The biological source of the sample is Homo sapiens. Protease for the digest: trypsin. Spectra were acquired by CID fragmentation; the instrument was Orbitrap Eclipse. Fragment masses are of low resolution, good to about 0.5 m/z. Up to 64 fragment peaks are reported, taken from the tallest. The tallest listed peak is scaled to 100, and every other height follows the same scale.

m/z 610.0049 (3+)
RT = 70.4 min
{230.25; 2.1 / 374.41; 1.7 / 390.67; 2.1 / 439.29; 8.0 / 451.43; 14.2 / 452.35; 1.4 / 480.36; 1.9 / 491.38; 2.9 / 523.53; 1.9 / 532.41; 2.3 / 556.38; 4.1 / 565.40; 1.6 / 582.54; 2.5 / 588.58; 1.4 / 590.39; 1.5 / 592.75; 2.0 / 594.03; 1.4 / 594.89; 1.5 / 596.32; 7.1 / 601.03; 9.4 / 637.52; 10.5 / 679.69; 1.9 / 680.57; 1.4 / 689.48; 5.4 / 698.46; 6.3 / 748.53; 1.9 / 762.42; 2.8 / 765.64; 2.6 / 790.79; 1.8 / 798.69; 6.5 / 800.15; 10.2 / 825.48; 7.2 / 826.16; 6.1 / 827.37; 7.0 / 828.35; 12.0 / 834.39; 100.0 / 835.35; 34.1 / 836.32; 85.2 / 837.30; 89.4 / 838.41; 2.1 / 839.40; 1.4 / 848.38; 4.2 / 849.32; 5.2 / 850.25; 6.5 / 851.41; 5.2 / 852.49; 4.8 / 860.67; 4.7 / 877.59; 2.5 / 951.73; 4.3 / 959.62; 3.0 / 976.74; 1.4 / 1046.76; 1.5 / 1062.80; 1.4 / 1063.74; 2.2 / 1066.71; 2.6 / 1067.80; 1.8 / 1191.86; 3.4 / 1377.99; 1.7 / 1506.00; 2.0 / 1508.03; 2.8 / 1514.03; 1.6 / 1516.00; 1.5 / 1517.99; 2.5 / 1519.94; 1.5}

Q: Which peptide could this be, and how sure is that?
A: (tmtpro)-WDRDVSQWK(tmtpro)
Posterior probability: 0.99

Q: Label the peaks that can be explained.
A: 451.43 -> y1, 637.52 -> y2, 439.29 -> b4^2, 596.32 -> b7^2, 689.48 -> b8^2, 951.73 -> y5, 1191.86 -> b7, 959.62 -> b5-17, 491.38 -> b1, 762.42 -> b3, 765.64 -> y3, 1066.71 -> y6, 877.59 -> b4, 532.41 -> b6^2, 1063.74 -> b6, 1067.80 -> y6+i, 452.35 -> y1+i

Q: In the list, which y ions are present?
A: y1, y2, y3, y5 and y6.